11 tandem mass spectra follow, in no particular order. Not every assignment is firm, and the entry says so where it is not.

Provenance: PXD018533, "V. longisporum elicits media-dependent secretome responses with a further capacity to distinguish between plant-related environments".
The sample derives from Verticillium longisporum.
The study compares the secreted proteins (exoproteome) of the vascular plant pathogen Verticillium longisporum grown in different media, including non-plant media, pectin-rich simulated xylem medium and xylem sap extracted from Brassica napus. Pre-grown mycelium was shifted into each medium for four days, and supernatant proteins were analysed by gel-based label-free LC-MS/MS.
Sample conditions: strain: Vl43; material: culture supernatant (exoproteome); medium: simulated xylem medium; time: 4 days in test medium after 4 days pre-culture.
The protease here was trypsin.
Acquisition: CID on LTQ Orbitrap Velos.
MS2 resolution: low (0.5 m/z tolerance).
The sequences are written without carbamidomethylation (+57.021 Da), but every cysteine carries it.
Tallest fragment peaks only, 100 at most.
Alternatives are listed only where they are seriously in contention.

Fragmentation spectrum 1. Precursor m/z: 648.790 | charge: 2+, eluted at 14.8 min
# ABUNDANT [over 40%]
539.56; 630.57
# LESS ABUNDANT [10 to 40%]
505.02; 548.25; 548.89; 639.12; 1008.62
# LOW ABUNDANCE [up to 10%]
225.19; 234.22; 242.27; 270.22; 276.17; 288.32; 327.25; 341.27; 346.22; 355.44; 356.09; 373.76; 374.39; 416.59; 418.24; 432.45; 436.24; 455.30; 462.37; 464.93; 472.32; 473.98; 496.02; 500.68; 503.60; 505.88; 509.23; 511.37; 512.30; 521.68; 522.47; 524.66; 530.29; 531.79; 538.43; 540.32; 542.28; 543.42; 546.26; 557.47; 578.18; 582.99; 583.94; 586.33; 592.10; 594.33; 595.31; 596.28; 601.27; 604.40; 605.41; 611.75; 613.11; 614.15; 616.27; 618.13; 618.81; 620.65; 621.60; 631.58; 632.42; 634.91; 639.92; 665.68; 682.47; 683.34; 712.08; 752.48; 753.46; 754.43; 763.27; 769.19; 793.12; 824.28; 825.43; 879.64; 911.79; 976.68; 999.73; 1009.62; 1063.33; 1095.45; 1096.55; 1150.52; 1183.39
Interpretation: ISSPSAASSCN(+0.98)SK, probability 0.98
Monoisotopic mass: 1295.5663 Da
Measured neutral mass: 1295.565 Da
Ions assigned:
505.02	y10^2+
548.89	y11^2+
1096.55	y11
825.43	y8
288.32	b3
270.22	b3-H2O
234.22	y2
543.42	b6

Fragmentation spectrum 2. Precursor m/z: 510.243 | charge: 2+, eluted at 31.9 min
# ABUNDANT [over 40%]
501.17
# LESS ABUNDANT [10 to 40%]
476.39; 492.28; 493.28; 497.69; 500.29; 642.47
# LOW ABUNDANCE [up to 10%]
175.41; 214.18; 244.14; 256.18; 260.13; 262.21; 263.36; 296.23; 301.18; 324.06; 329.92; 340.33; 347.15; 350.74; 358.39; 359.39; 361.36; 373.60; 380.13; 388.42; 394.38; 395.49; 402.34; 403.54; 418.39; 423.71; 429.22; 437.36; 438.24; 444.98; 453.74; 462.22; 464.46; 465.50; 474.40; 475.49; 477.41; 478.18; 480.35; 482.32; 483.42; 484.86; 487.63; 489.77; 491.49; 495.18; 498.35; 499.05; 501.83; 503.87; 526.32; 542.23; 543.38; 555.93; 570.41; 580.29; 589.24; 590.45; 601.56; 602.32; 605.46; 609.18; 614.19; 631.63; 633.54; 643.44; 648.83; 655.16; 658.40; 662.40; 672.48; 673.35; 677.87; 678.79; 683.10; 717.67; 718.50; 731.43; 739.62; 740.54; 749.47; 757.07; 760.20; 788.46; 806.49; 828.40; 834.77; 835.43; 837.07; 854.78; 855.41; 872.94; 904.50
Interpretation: (+27.99)-GQGSWESIK, probability 0.85
Monoisotopic mass: 1018.4720 Da
Measured neutral mass: 1018.471 Da
Ions assigned:
501.17	precursor-H2O^2+
476.39	y4
806.49	y7
662.40	y5
749.47	y6
855.41	b8-H2O
477.41	y4 M+1
673.35	b6
214.18	b2
526.32	b5-H2O

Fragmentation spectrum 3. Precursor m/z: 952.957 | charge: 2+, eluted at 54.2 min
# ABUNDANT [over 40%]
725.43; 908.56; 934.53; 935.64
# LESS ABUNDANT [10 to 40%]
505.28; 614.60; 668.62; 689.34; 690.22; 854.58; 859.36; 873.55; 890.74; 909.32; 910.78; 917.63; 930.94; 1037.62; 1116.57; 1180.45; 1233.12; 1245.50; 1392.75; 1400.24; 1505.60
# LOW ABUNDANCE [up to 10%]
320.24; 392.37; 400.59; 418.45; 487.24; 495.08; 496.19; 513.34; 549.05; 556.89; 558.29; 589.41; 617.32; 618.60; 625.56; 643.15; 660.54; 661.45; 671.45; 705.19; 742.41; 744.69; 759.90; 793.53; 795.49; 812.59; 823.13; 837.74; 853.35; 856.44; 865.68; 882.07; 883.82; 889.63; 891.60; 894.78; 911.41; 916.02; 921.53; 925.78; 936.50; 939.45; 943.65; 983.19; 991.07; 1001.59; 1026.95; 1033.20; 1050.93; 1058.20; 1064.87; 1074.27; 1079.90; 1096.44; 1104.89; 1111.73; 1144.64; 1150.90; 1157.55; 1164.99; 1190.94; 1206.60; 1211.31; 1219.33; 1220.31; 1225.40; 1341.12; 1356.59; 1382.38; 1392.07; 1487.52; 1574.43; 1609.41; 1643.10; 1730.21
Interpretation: VSNVLFEN(+0.98)FEGYSSGVR, probability 0.99
Monoisotopic mass: 1903.8952 Da
Measured neutral mass: 1903.899 Da
Ions assigned:
725.43	y7
1392.75	y12
1245.50	y11
854.58	y8
505.28	y5
1505.60	y13
1180.45	b10
1116.57	y10
668.62	y6
418.45	y4
1487.52	b13
513.34	b5
487.24	y5-H2O
1001.59	y9
660.54	b6

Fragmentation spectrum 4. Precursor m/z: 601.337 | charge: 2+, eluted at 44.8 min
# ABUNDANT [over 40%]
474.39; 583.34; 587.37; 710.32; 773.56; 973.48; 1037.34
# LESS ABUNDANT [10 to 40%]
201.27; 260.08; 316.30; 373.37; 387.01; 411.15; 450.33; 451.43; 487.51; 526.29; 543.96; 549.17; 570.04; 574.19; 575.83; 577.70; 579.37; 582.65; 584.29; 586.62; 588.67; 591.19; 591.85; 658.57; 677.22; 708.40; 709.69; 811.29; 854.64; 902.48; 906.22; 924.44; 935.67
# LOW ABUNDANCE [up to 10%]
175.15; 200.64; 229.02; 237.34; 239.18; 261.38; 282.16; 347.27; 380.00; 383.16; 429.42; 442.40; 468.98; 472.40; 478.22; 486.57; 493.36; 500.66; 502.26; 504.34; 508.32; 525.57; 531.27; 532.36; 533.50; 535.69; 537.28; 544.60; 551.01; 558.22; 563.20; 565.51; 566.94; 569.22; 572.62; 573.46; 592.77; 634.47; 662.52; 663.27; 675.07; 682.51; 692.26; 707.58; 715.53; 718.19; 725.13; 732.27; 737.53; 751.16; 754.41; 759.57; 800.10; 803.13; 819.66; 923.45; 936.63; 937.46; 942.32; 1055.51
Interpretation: EVAQ(+0.98)DAITLLK, probability 0.99
Monoisotopic mass: 1200.6602 Da
Measured neutral mass: 1200.659 Da
Ions assigned:
773.56	y7
474.39	y4
710.32	b7-H2O
973.48	y9
587.37	y5
487.51	y9^2+
591.85	precursor-H2O^2+
526.29	b5-H2O
373.37	y3
811.29	b8-H2O
902.48	y8
658.57	y6
411.15	b4-H2O
201.27	a2
260.08	y2
924.44	b9-H2O
1055.51	b10
282.16	b3-H2O
229.02	b2
429.42	b4

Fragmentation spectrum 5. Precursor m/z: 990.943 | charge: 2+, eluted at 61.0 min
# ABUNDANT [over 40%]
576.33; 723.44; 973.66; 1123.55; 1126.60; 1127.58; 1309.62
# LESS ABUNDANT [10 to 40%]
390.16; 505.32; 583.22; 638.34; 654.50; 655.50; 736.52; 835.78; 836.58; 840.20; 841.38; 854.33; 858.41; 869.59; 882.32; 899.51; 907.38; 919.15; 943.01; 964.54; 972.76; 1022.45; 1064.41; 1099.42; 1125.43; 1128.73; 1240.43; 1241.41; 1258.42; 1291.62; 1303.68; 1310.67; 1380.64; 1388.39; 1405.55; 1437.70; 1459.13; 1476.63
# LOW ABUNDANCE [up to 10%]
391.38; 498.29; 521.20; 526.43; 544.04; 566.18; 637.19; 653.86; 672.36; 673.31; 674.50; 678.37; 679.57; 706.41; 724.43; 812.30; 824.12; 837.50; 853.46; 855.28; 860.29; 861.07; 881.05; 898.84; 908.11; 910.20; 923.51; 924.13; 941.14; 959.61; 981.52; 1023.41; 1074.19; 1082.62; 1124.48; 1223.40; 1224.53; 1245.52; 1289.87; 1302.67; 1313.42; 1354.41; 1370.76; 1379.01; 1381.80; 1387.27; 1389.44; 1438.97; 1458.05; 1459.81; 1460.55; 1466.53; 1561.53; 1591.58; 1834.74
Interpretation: Q(+0.98)NNWGAWTDALFADNTR, probability 0.80; else QN(+0.98)NWGAWTDALFADNTR, probability 0.15; else QNN(+0.98)WGAWTDALFADNTR, probability 0.05
Measured neutral mass: 1979.871 Da
Ions assigned (first sequence):
723.44	y6
1309.62	y11
576.33	y5
1123.55	y10
1437.70	y13
836.58	y7
1022.45	y9
869.59	y15^2+
907.38	y8
505.32	y4
1258.42	b11
655.50	y11^2+ or b6-NH3
1240.43	b11-H2O
841.38	b7-NH3
1380.64	y12
1405.55	b12
390.16	y3
1476.63	b13
1310.67	y11 M+1
583.22	b5-H2O
858.41	b7
1291.62	y11-H2O
840.20	b7-H2O
724.43	y6 M+1
837.50	y7 M+1
812.30	y14^2+
1124.48	y10 M+1
1834.74	y16-NH3
1381.80	y12 M+1
1591.58	b14
959.61	b8
1459.81	b13-NH3
1023.41	y9 M+1
672.36	b6
544.04	b4
706.41	y6-NH3

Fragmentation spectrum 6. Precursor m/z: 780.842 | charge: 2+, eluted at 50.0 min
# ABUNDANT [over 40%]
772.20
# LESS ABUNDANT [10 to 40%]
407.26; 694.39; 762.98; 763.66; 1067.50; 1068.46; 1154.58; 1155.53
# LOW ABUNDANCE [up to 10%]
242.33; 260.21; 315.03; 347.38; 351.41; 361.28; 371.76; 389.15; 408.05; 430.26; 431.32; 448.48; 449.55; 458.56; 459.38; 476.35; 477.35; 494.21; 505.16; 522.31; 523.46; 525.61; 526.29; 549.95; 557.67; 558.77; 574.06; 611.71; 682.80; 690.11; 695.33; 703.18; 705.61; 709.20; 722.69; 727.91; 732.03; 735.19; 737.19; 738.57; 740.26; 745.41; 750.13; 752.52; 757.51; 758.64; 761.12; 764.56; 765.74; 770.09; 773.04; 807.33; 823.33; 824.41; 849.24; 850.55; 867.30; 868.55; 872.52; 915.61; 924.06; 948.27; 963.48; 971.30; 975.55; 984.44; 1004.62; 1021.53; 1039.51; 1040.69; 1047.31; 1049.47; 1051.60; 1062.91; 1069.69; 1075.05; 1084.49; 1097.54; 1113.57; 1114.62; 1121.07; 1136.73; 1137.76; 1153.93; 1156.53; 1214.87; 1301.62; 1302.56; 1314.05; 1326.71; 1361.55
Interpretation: W(+15.99)GFSPFEGDGNGFK, probability 0.75
Measured neutral mass: 1559.669 Da
Ions assigned:
772.20	precursor-H2O^2+
1067.50	y10
1068.46	y10 M+1
1154.58	y11
694.39	y7
407.26	b3
695.33	y7 M+1
476.35	b4-H2O
1021.53	b9-H2O
260.21	b2
522.31	y5
494.21	b4
1301.62	y12
823.33	y8
389.15	b3-H2O
477.35	b4-H2O M+1
1039.51	b9
1040.69	b9 M+1

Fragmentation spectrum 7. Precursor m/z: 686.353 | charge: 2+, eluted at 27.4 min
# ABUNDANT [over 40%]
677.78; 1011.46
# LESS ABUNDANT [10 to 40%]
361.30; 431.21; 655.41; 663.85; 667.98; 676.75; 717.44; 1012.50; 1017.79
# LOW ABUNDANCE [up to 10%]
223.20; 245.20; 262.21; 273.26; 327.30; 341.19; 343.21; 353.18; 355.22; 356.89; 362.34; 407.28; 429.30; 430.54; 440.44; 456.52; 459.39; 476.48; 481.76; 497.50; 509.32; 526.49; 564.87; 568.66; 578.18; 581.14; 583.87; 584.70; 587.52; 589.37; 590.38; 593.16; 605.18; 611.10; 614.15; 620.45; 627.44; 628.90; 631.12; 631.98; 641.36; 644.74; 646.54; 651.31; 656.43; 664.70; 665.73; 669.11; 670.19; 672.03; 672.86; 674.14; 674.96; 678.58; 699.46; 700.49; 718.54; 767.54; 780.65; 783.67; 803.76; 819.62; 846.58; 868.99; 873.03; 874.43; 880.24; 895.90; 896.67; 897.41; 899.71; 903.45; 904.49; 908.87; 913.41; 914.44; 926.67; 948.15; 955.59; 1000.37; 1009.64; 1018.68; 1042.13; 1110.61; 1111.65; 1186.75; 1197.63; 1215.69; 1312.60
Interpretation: (+27.99)-GLRNGEQLDVSR, probability 0.85
Monoisotopic mass: 1370.6902 Da
Measured neutral mass: 1370.691 Da
Ions assigned:
1011.46	b9
677.78	precursor-H2O^2+
361.30	y3
1012.50	b9 M+1
655.41	b6
717.44	y6
355.22	b3
903.45	y8
362.34	y3 M+1
343.21	y3-H2O
1110.61	b10
656.43	b6 M+1
1197.63	b11
718.54	y6 M+1
589.37	y5
904.49	y8 M+1
1111.65	b10 M+1
700.49	y6-NH3
699.46	y6-H2O
245.20	y2-NH3
262.21	y2

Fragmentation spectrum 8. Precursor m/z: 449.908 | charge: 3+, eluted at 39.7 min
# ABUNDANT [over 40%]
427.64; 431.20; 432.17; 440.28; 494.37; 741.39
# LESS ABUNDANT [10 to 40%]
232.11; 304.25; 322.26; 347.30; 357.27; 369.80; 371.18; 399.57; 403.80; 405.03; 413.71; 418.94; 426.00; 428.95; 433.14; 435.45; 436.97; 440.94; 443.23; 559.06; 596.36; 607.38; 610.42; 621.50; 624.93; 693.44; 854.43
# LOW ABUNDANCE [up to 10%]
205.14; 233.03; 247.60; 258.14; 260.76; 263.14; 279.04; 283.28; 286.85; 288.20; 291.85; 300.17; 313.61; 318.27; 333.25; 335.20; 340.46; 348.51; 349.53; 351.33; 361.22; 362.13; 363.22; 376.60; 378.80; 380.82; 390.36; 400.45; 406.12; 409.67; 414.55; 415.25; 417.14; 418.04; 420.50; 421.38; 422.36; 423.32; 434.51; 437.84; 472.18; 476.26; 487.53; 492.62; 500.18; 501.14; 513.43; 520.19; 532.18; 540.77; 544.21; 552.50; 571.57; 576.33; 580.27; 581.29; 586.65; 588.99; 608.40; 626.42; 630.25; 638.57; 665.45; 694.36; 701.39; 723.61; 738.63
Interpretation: VGDKPIMLFN(+0.98)GR, probability 0.99
Monoisotopic mass: 1346.7017 Da
Measured neutral mass: 1346.702 Da
Ions assigned:
494.37	y4
427.64	b8^2+
741.39	b7
607.38	y5
624.93	y11^2+
347.30	y3
371.18	b7^2+
610.42	b6
232.11	y2
596.36	y10^2+
369.80	y6^2+
418.94	b8-H2O^2+
559.06	b10^2+
304.25	y5^2+
854.43	b8
608.40	y5 M+1

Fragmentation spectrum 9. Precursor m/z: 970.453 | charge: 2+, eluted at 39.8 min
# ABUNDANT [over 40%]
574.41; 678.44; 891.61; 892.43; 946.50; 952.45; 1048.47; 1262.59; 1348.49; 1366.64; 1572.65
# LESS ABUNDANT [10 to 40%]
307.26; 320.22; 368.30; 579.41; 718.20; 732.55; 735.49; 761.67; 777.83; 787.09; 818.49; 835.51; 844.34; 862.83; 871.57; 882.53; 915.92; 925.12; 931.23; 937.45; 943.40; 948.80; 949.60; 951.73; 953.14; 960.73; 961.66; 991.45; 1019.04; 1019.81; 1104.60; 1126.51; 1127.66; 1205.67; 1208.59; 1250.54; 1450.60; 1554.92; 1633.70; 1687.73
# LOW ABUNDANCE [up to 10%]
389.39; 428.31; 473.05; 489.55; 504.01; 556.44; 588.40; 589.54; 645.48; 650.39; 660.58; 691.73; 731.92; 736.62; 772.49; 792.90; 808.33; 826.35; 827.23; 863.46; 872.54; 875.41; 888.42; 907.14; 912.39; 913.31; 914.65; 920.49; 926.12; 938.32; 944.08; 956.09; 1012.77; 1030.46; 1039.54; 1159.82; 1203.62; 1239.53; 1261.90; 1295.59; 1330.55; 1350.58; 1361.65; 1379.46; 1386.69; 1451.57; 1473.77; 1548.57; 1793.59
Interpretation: (+27.99)-SHDPNVGTLVCSAPGLCK, probability 0.90
Monoisotopic mass: 1938.8928 Da
Measured neutral mass: 1938.891 Da
Ions assigned:
1262.59	y12
1572.65	y15
574.41	y5
1348.49	b13-H2O
1366.64	b13
678.44	b6
892.43	y8
1048.47	b10
368.30	b3
991.45	y9
787.09	y15^2+
949.60	b9
1687.73	y16
961.66	precursor-H2O^2+
818.49	b8-H2O
844.34	y16^2+
579.41	b5
735.49	b7
307.26	y2
718.20	b7-NH3
732.55	y7 or b14^2+
1633.70	b16
1208.59	b11
1104.60	y10
1205.67	y11
645.48	y6
1361.65	y13
1030.46	b10-H2O
650.39	a6
808.33	a8
556.44	y5-H2O
736.62	b7 M+1
875.41	y8-NH3
1295.59	b12

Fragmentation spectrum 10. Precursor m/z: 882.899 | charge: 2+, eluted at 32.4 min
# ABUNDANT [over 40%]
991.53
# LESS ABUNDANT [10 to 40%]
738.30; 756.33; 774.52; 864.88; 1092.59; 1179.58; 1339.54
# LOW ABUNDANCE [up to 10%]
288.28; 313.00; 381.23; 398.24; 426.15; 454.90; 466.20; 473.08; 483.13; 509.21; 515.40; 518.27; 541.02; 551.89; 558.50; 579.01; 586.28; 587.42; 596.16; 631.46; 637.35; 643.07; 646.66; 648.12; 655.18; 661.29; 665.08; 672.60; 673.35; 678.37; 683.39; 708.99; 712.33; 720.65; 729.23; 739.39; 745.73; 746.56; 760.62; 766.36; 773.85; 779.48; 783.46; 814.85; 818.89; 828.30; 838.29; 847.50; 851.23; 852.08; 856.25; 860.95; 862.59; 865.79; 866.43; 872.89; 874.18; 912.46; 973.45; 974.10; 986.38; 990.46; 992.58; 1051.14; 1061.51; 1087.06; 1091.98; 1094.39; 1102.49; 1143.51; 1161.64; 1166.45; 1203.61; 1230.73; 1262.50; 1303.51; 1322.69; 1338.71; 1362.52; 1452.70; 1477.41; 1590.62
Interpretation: AGALICSTPDTCDN(+0.98)IR, probability 0.99
Monoisotopic mass: 1763.7818 Da
Measured neutral mass: 1763.783 Da
Ions assigned:
991.53	y8
1339.54	y11
1179.58	y10
774.52	b8
1092.59	y9
756.33	b8-H2O
779.48	y6
586.28	b6
1322.69	y11-NH3
1452.70	y12
426.15	b5
288.28	y2
874.18	precursor-H2O^2+
1590.62	b15
398.24	a5
678.37	y5
518.27	y4
992.58	y8 M+1
783.46	y13^2+
673.35	b7
986.38	b10
587.42	b6 M+1

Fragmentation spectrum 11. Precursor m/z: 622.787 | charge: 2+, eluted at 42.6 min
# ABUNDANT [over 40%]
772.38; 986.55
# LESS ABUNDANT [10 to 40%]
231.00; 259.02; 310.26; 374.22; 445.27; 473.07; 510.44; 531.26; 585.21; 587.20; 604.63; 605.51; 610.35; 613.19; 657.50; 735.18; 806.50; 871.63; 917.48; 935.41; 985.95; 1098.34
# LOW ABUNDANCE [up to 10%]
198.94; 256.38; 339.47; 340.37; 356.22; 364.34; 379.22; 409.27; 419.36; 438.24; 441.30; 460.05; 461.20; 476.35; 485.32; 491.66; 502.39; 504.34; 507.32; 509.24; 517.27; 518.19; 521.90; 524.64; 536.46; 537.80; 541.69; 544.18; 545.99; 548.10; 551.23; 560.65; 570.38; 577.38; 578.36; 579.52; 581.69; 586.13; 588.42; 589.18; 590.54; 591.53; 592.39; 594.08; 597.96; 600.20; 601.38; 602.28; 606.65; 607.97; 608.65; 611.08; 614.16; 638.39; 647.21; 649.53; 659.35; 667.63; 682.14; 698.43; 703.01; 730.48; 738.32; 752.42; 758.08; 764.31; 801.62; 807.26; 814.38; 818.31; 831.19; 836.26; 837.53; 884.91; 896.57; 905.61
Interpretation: DE(+14.02)DVDFTVYK, probability 0.70; else D(+14.02)EDVDFTVYK, probability 0.15
Measured neutral mass: 1243.559 Da
Ions assigned (first sequence):
986.55	y8
772.38	y6
259.02	b2
374.22	b3
473.07	b4
871.63	y7
510.44	y4
735.18	b6
231.00	a2
657.50	y5
935.41	b8
1098.34	b9
917.48	b8-H2O
445.27	a4
310.26	y2
409.27	y3
836.26	b7
356.22	b3-H2O
818.31	b7-H2O